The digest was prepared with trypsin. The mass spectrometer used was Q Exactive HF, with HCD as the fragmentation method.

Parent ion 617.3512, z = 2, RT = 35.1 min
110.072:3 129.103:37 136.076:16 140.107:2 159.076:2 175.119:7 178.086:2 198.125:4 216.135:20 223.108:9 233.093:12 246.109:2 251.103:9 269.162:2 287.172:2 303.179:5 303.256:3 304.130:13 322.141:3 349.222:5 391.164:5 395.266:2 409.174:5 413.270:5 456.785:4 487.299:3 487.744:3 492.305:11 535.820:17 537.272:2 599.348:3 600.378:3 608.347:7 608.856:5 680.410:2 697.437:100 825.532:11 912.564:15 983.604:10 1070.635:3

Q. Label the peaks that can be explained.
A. 175.119 (y1 +R), 303.179 (y3 +GA), 487.299 (y4 +K[Propionyl]), 697.437 (y6 +PL), 349.222 (y6(2+)), 825.532 (y7 +K), 413.270 (y7(2+)), 912.564 (y8 +S), 456.785 (y8(2+)), 983.604 (y9 +A), 492.305 (y9(2+)), 1070.635 (y10 +S), 535.820 (y10(2+)), 251.103 (b2 +YS), 322.141 (b3 +A), 409.174 (b4 +S), 537.272 (b5 +K), 680.410 (y6-NH3), 233.093 (b2-H2O), 304.130 (b3-H2O), 391.164 (b4-H2O), 223.108 (a2), 608.347 (p-H2O(2+)), 159.076 (SA internal), 198.125 (SK-H2O internal), 216.135 (SK internal), 246.109 (SAS internal), 269.162 (ASK-H2O internal), 287.172 (ASK internal), 395.266 (PLK[Propionyl] internal), 136.076 (imm Y)

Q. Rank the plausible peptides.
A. {"YSASKPLK[Propionyl]GAR": 0.90}

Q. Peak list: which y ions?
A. y1, y3, y4, y6, y7, y8, y9 and y10.

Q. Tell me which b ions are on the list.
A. b2, b3, b4 and b5.